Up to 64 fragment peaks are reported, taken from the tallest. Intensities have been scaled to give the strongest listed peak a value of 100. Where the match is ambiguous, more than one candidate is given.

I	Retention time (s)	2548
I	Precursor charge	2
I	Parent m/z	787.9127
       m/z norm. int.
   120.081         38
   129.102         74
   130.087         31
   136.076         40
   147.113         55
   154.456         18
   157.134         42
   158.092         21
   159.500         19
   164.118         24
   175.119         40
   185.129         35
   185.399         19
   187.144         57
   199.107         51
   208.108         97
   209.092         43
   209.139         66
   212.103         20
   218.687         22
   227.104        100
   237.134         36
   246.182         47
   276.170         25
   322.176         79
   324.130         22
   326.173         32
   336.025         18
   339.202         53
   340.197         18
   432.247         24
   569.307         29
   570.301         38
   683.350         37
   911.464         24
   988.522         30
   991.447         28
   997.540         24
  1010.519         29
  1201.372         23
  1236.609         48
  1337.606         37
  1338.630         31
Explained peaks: y1 +K (147.11), y2 +V (246.18), y4 +AD (432.25), y5 +H (569.31), y6 +N (683.35), y8 +EV (911.46), y9 +V (1010.52), b3 +QPI (339.20), y1-H2O (129.10), y1-NH3 (130.09), b2-H2O (208.11), b2-NH3 (209.09), b3-NH3 (322.18), b9-H2O (988.52), internal HAD (324.13), internal PEV (326.17)
Best candidate: QPIPEVEVNHADVK, high, 99%
Mods: none | Formula: C69H111N19O23 | Error: +0.5 ppm | Share of listed intensity explained: 43% | Bond coverage: 8 of 13 | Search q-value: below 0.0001 | Taxon: Proteus mirabilis | Measured neutral mass: 1573.811 Da

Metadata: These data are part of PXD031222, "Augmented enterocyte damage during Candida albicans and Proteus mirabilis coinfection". Organisms in this study: Candida albicans and Proteus mirabilis HI4320. Recorded for this sample: strain: HI4320; medium: KBM cell culture medium; treatment: none (unconditioned medium); time: 5 h. The proteins had been digested by trypsin. These spectra were measured on Q Exactive HF.